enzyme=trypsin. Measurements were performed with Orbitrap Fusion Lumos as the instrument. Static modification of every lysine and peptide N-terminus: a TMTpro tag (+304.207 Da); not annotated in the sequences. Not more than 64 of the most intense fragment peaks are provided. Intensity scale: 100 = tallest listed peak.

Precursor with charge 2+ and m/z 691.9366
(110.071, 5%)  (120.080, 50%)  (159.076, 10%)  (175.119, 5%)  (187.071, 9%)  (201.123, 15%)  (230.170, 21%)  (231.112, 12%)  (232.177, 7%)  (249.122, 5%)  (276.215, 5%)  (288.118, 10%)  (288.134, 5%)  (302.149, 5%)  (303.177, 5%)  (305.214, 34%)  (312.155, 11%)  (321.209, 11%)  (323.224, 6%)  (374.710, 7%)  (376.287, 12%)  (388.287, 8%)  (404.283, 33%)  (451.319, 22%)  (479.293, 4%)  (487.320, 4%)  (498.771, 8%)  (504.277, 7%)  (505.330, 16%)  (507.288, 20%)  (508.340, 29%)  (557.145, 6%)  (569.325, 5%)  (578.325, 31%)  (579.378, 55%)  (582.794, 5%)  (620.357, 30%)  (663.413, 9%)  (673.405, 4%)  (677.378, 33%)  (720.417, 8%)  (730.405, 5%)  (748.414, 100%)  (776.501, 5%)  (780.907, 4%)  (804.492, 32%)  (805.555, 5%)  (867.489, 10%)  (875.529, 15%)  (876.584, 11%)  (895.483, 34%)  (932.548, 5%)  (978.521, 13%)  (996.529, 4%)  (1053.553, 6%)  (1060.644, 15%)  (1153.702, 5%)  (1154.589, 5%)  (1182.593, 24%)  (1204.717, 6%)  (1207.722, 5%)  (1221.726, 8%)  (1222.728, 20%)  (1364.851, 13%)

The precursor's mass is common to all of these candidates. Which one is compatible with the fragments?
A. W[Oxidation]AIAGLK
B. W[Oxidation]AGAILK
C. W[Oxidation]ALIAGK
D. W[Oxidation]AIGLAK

C: W[Oxidation]ALIAGK.

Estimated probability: 0.90
Peak labels:
y1 451.319
y2 508.340
y3 579.378
y6 876.584
b1 507.288
b2 578.325
b4 804.492
b5 875.529
b6 932.548
b3-H2O 673.405
a1 479.293
a3 663.413
a4 776.501
tag ion 305.214